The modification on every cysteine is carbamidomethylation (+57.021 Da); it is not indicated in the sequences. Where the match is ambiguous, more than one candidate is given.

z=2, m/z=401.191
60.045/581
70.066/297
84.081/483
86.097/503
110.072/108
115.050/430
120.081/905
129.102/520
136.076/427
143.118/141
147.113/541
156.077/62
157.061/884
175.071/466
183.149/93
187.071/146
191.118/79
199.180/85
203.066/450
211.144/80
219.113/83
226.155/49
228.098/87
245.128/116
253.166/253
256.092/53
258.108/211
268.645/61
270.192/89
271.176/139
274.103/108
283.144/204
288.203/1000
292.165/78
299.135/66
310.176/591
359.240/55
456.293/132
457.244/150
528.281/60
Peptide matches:
  SDAAYFK: 85%
  SDAAFYK: 5%
The peaks leave doubt about the order of one residue pair.
Mods: none
Formula: C37H52N8O12
Explained intensity: 46%
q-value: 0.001
From protein: Topoisomerase 1-associated factor 1 (TOF1, P53840)
Residues: 984-990
Organism: Saccharomyces cerevisiae
Precursor neutral mass: 800.367 Da
Peak labels, taking the likeliest candidate:
mz,ion
60.045,a1
84.081,imm K-NH3
120.081,imm F
129.102,y1-H2O
136.076,imm Y
147.113,y1
175.071,a2
203.066,b2
256.092,b3-H2O
258.108,internal DAA
274.103,b3
457.244,y3
528.281,y4

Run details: Species of origin: Saccharomyces cerevisiae. Experimental condition: medium: YPD. Protease for the digest: trypsin. Instrument used: Q Exactive HF.